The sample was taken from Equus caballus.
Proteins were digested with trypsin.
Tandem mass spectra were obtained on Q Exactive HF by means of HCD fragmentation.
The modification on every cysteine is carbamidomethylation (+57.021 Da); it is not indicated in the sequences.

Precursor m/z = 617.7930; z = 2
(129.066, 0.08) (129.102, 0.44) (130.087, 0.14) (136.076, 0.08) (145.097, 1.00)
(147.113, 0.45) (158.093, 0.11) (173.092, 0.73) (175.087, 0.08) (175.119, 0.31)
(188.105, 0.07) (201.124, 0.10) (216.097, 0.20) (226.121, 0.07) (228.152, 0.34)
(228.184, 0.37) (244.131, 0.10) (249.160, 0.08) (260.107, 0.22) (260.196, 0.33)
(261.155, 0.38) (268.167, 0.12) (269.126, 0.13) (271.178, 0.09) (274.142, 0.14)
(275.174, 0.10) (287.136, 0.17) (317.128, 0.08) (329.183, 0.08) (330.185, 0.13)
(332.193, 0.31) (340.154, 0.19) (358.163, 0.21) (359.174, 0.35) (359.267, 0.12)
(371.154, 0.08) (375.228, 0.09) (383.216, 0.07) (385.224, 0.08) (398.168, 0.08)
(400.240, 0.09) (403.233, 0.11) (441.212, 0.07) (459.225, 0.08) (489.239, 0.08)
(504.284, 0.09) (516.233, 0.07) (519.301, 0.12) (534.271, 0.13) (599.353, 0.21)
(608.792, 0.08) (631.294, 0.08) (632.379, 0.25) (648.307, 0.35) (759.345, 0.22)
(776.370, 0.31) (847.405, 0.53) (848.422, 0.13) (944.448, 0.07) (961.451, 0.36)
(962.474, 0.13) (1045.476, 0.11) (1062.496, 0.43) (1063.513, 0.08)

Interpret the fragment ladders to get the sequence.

The precursor at m/z 617.7930, charge 2+, has a neutral mass of 1233.571 Da.

With water plus a proton (19.018) as the starting point, the y ladder from the C-terminus reads:
y1 147.113: +128.095 = K
y2 261.155: +114.042 = N
y3 332.193: +71.038 = A
y ion 534.271: +202.078 = maybe A + M, or D + S, or T + T; order not shown
y ion 648.307: +114.036 = N
y ion 776.370: +128.063 = Q
y ion 847.405: +71.035 = A
y ion 961.451: +114.046 = N
y ion 1062.496: +101.045 = T
Remainder from the last y ion to MH+: 172.08 = maybe A + T; order not shown

b series from the N-terminal end, starting value H+ (1.007):
b2 173.092: +172.085 = maybe A + T; order not shown
b3 274.142: +101.050 = T
b5 459.225: +185.083 = maybe A + N, or G + Q; order not shown

Reading, N- to C-terminus: [172.085 Da]TNAQN[202.078 Da]ANK (unresolved stretches are given as masses).

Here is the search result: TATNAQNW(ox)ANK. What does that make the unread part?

TA accounts for the 172.085 gap (calc. 172.085).
W(ox) accounts for the 202.078 gap (calc. 202.074).
The peptide's calculated mass is 1233.574 Da.

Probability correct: 90%
Assigned peaks: y1 = 147.113, y2 = 261.155, y3 = 332.193, y4 = 534.271, y5 = 648.307, y6 = 776.370, y7 = 847.405, y8 = 961.451, y9 = 1062.496, b2 = 173.092, b3 = 274.142, b5 = 459.225, y1-H2O = 129.102, y1-NH3 = 130.087, y2-NH3 = 244.131, y6-NH3 = 759.345, y9-NH3 = 1045.476, b4-NH3 = 371.154, b5-H2O = 441.212, a2 = 145.097, prec-H2O++ = 608.792, int TN = 216.097, int ATN-H2O = 269.126, int ATN = 287.136